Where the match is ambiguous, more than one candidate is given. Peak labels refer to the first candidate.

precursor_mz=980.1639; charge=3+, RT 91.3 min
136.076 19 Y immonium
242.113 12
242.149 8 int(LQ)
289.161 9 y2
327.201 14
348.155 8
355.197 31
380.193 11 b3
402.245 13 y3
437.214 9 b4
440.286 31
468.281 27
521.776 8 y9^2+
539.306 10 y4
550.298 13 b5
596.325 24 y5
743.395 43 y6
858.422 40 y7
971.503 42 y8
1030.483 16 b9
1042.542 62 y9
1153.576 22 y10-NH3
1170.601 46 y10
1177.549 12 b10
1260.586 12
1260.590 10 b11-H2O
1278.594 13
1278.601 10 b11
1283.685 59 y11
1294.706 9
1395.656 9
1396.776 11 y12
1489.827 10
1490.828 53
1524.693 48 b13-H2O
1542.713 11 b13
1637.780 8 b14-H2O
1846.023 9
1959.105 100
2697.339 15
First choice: LEHGISYTEFTYTILQAIDFGHLNR 0.99
Elemental formula: C135H200N34O40 | Calculated mass: 2937.4661 Da | Intensity explained: 61% | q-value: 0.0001 | From protein: Tyrosine--tRNA ligase (tyrS, Q99TD5) | Protein positions: 159-183 | Species: Staphylococcus aureus | Observed mass: 2937.470 Da | Residues the ladder does not order: L1-H3, S6-E9, Y12-T13, N24-R25

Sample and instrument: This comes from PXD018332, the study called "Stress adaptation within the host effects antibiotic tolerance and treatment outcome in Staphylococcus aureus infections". Sample organism: Staphylococcus aureus. Experimental condition: extract: insoluble protein fraction, trypsin digest. Proteolysis: trypsin. The measurements were made on Q Exactive.